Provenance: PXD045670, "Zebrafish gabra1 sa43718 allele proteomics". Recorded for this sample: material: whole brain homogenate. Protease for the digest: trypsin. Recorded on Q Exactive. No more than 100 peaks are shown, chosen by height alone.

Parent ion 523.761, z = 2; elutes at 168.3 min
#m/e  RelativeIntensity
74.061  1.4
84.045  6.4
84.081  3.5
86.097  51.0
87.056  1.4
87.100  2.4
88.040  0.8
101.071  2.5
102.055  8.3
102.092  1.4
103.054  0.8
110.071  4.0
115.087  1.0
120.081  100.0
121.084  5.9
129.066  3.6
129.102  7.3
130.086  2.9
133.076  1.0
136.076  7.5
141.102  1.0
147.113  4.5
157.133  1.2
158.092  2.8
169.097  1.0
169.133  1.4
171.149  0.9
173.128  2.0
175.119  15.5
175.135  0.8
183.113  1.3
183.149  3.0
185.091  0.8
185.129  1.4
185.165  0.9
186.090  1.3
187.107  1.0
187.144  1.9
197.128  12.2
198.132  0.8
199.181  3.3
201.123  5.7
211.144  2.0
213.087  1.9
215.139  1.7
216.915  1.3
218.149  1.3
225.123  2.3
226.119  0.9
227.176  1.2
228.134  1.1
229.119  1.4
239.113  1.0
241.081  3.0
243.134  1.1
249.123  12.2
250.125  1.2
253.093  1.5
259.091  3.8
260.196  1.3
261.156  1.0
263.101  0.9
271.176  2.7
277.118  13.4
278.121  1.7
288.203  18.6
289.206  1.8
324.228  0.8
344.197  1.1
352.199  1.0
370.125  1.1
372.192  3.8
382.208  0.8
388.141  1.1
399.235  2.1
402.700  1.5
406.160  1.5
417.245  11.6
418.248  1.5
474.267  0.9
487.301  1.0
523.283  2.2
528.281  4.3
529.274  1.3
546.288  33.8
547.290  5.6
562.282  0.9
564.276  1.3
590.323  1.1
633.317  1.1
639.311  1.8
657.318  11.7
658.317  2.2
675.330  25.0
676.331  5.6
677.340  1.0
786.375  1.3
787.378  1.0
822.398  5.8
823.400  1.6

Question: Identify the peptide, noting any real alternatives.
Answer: {"(pyro)-QIFEEEIR": 0.99}

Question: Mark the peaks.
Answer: a1 84.045, imm. L/I 86.097, imm. L/I isotope 87.100, imm. Q 101.071, imm. E 102.055, imm. F 120.081, imm. F isotope 121.084, y1-NH3 158.092, y1 175.119, a2 197.128, a2 isotope 198.132, int EI-CO 215.139, b2 225.123, int EE-H2O 241.081, int EI 243.134, int FE-CO 249.123, int FE-CO isotope 250.125, int EE 259.091, y2-NH3 271.176, int FE 277.118, int FE isotope 278.121, y2 288.203, y2 isotope 289.206, a3 344.197, b3 372.192, y3-H2O 399.235, y6-H2O^2 402.700, int FEE 406.160, y3 417.245, y3 isotope 418.248, y4-H2O 528.281, y4 546.288, y4 isotope 547.290, y5-H2O 657.318, y5-H2O isotope 658.317, y5 675.330, y5 isotope 676.331, y5 2nd isotope 677.340, y6 822.398, y6 isotope 823.400

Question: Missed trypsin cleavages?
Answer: No missed cleavages.

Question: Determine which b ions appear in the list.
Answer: b2 and b3.

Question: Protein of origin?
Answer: Keratin, type II cytoskeletal 8 (krt8, Q6NWF6), residues 250 to 257.